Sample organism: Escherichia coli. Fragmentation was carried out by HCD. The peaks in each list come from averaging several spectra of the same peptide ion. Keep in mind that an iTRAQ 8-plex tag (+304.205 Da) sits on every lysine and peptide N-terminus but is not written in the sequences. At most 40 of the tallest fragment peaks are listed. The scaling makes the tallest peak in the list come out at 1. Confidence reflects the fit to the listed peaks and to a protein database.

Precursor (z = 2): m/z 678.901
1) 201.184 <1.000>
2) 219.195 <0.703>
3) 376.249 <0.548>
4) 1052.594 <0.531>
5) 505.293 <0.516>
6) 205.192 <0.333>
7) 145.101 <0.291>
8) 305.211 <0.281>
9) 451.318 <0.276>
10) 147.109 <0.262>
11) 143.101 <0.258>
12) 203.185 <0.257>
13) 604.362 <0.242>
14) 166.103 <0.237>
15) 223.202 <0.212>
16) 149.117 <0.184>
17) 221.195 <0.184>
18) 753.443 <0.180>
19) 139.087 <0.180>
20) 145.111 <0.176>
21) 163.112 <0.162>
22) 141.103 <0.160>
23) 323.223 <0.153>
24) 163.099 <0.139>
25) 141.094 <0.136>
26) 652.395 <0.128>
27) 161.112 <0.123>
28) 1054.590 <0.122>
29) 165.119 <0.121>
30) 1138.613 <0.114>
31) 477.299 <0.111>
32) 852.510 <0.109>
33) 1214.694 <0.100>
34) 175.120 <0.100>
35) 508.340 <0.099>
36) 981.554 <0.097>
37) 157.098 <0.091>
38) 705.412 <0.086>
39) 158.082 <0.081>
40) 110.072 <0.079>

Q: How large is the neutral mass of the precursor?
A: 1355.787 Da [(m/z − 1.00728) × 2].

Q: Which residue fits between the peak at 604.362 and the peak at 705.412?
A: The spacing of 101.050 matches threonine (T), whose residue mass is 101.048.

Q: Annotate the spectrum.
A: 305.211: intact tag; 376.249: b(1); 451.318: y(1); 477.299: a(2); 505.293: b(2); 508.340: y(2); 604.362: b(3); 652.395: y(4); 705.412: b(4); 753.443: y(5); 852.510: y(6); 981.554: y(7)

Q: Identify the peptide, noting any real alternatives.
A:
* AEVTGSGK | high, 99%